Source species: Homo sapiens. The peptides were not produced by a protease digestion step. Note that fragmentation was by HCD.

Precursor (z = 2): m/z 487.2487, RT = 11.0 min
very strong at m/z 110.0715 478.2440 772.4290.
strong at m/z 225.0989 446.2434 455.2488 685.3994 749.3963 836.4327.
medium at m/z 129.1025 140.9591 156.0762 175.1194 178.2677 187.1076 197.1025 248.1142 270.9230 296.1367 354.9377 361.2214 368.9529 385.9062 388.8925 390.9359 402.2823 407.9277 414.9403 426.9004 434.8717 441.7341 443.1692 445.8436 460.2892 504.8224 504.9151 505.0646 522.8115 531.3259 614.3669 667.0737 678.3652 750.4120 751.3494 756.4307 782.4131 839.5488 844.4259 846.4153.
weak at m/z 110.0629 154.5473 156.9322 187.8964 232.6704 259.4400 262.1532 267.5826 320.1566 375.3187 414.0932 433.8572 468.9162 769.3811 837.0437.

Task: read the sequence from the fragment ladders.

Converting the precursor at m/z 487.2487 (2+) to neutral mass gives 972.483 Da.

We read the y series from the C-terminus, starting from water plus a proton (19.018):
y1 175.1194: +156.1016 = R
y2 262.1532: +87.0338 = S
y3 361.2214: +99.0682 = V
y4 460.2892: +99.0678 = V
y5 531.3259: +71.0367 = A
y6 678.3652: +147.0393 = M(+15.99)
y7 749.3963: +71.0311 = A
y8 836.4327: +87.0364 = S
Gap from the last y ion to MH+: 137.06 = H

Beginning at a proton (1.007), read the b ions from the N-terminus:
b2 225.0989: +224.0916 = perhaps H + S (order unknown)
b3 296.1367: +71.0378 = A
b4 443.1692: +147.0325 = M(+15.99)

The matched sequence, HSAM(+15.99)AVVSR, has a theoretical mass of 972.481 Da.

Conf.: confident
Peak labels: imm. H at 110.0715 | y1+ at 175.1194 | a2+ at 197.1025 | b2+ at 225.0989 | y2+ at 262.1532 | b3+ at 296.1367 | y3+ at 361.2214 | b4+ at 443.1692 | p-CH4SO++ at 455.2488 | y4+ at 460.2892 | p-H2O++ at 478.2440 | y5+ at 531.3259 | y6-CH4SO+ at 614.3669 | y6+ at 678.3652 | y7-CH4SO+ at 685.3994 | y7+ at 749.3963 | y8-CH4SO+ at 772.4290 | y8+ at 836.4327